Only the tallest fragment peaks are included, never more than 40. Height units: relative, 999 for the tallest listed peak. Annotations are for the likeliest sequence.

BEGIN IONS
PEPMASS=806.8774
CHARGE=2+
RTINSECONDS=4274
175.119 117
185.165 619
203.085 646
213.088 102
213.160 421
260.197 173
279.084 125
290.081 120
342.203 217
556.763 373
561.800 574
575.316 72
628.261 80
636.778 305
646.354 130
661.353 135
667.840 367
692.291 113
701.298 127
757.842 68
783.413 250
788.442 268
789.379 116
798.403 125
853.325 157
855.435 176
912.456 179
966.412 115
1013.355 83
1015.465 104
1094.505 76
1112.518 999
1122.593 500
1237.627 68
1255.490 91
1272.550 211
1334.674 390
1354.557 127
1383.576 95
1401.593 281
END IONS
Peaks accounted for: 175.119 (y1 +R) | 575.316 (y5) | 646.354 (y6 +A) | 783.413 (y7 +H) | 912.456 (y8 +E) | 1122.593 (y10 +PL) | 561.800 (y10++) | 1237.627 (y11 +D) | 1334.674 (y12 +P) | 667.840 (y12++) | 279.084 (b2 +MM(ox)) | 701.298 (b6)
Best match: MM(ox)PDPLEHATGLER, low; M(ox)MPDPLEHATGLER, very low
The peaks do not settle the modification site.
Protein: Cytochrome c oxidase polypeptide Vb (100134926, Q1HPX0)
Residues: 30-43
Species: Bombyx mori

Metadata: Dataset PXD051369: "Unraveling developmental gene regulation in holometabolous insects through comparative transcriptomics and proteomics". Derived from Bombyx mori. Experimental condition: material: whole animal; time: pupa, day 3 post-pupation; stage: pupa. Protease for the digest: trypsin. For these measurements the instrument was Orbitrap Exploris 480 and fragmentation was done by HCD.